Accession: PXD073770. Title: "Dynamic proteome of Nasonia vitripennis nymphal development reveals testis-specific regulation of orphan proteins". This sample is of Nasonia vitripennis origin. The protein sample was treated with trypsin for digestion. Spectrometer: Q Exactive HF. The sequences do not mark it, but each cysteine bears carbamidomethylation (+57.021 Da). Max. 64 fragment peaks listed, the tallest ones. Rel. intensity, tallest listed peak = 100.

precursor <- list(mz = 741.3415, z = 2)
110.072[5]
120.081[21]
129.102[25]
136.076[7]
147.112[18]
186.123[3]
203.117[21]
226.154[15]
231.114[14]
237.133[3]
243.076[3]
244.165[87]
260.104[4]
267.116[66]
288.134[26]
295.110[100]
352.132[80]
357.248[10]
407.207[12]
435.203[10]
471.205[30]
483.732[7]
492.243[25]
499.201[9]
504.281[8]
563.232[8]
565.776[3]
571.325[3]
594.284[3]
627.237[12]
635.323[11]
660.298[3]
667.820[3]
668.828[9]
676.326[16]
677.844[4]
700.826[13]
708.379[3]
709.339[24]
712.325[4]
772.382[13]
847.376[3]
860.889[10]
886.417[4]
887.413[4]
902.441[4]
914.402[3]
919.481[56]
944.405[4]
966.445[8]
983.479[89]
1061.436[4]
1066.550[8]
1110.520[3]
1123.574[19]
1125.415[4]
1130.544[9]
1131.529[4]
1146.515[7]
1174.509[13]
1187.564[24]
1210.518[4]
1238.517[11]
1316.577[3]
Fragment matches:
147.112  y1+ +K
244.165  y2+ +P
357.248  y3+ +L
504.281  y4+ +M[Oxidation]
635.323  y5+ +M
772.382  y6+ +H
886.417  y7+ +N
983.479  y8+ +P
492.243  y8++
1130.544  y9+ +F
565.776  y9++
1187.564  y10+ +G
594.284  y10++
667.820  y11++ +F
295.110  b2+ +M[Oxidation]F
352.132  b3+ +G
499.201  b4+ +F
1238.517  b10+
129.102  y1-H2O+
226.154  y2-H2O+
571.325  y5-CH4SO+
708.379  y6-CH4SO+
435.203  y7-NH3++
919.481  y8-CH4SO+
966.445  y8-NH3+
483.732  y8-NH3++
1066.550  y9-CH4SO+
1123.574  y10-CH4SO+
231.114  b2-CH4SO+
288.134  b3-CH4SO+
1061.436  b9-CH4SO+
1174.509  b10-CH4SO+
267.116  a2+
471.205  a4+
1210.518  a10+
709.339  precursor-CH4SO++
627.237  int PNHMM[Oxidation]
110.072  imm H
120.081  imm F
887.413  y7+ M+1
Peptide candidates: {"M[Oxidation]FGFPNHMM[Oxidation]LPK": "very likely", "M[Oxidation]FGFPNHM[Oxidation]MLPK": "long shot"}
The fragments leave the site open.
Mods: oxidation on M1 and oxidation on M9
Calculated mass: 1480.6665 Da
Error: +1.3 ppm
Bond coverage: 11 of 11
Precursor neutral mass: 1480.668 Da
Order taken from the database: none